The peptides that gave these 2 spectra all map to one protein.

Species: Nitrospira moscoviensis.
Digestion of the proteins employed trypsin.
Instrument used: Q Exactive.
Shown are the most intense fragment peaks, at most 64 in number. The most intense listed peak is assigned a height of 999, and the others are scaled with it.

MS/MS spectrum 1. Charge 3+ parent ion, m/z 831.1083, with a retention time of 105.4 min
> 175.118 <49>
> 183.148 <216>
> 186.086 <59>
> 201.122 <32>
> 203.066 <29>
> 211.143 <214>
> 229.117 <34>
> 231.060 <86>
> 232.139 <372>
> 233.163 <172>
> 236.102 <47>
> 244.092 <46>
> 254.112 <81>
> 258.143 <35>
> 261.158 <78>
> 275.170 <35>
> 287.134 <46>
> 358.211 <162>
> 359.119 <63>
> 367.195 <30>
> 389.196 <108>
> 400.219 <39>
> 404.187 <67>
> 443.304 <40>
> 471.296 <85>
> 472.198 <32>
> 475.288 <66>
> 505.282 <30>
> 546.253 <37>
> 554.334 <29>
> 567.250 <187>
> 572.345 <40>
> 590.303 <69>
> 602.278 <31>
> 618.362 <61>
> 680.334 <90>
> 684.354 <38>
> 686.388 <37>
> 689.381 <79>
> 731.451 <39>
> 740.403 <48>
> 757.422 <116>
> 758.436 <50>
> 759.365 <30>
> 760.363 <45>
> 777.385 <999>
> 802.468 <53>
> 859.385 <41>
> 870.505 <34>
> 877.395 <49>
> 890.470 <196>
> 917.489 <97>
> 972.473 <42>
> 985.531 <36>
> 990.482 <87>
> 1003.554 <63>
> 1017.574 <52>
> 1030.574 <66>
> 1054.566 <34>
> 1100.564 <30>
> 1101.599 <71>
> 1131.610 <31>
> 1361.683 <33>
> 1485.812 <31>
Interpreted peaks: y1 at 175.118; internal IP-CO at 183.148; internal NA at 186.086; internal ID-CO at 201.122; internal DD-CO at 203.066; internal IP at 211.143; internal ID at 229.117; internal DD at 231.060; y2 at 232.139; a2 at 233.163; internal DQ at 244.092; b2 at 261.158; internal TNA at 287.134; b3 at 358.211; internal DDQ at 359.119; y7^2 at 389.196; internal ITNA at 400.219; y4 at 404.187; b4 at 471.296; internal LFIT at 475.288; internal PLYGD at 546.253; y5 at 567.250; internal PLFIT at 572.345; b5 at 618.362; y6 at 680.334; internal PLFITN at 686.388; b6 at 731.451; y7-NH3 at 760.363; y7 at 777.385; y8 at 890.470; y9 at 1003.554; b9 at 1017.574; y10 at 1131.610
Best match: FIPLFITNAIDDQLLPLYGDGR
Chance of being right: 99%

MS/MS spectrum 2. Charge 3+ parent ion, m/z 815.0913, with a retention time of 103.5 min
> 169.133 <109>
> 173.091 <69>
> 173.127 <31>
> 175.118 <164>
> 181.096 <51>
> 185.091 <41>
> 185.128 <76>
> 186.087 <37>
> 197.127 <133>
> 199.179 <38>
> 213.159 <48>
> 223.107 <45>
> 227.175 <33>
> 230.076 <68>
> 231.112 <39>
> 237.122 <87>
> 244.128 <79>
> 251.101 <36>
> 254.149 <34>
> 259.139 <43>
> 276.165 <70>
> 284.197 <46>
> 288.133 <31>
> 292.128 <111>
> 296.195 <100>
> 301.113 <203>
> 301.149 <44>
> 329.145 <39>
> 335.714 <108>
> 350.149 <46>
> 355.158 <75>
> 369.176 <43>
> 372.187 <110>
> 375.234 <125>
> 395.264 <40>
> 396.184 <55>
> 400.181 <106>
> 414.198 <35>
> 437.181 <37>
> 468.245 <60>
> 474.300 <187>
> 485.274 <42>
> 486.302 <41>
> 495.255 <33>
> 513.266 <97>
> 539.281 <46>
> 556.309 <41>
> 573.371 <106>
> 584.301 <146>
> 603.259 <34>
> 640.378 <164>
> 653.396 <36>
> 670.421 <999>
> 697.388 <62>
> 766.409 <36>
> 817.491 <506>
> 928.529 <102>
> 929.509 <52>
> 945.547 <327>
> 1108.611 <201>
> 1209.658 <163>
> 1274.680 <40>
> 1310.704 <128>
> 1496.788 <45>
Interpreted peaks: internal PV-CO at 169.133; y1 at 175.118; internal LA at 185.128; b3 at 186.087; internal PV at 197.127; internal VL at 213.159; internal SY-CO at 223.107; internal GGD at 230.076; internal SY at 251.101; y2-NH3 at 259.139; y2 at 276.165; internal VLA at 284.197; internal WT at 288.133; internal YQ at 292.128; internal PVV at 296.195; b4 at 301.113; internal GGDV at 329.145; y6^2 at 335.714; internal YW at 350.149; a5 at 372.187; y3 at 375.234; internal PVVV at 395.264; b5 at 400.181; internal SYW at 437.181; y4 at 474.300; b6-H2O at 495.255; b6 at 513.266; a7 at 556.309; y5 at 573.371; b7 at 584.301; y6-NH3 at 653.396; y6 at 670.421; b8 at 697.388; b9-H2O at 766.409; y7 at 817.491; y8-NH3 at 928.529; y8 at 945.547; y9 at 1108.611; y10 at 1209.658; y11 at 1310.704; y12 at 1496.788
Best match: AGGDVLALSYWTTYQFPVVVTR
Chance of being right: 99%

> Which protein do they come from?
dTDP-glucose 4,6-dehydratase (rmlB, A0A0K2GGY4).

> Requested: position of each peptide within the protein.
AGGDVLALSYWTTYQFPVVVTR (152-173), FIPLFITNAIDDQLLPLYGDGR (187-208).

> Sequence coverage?
The protein has 341 residues and they cover 44 of them (13%).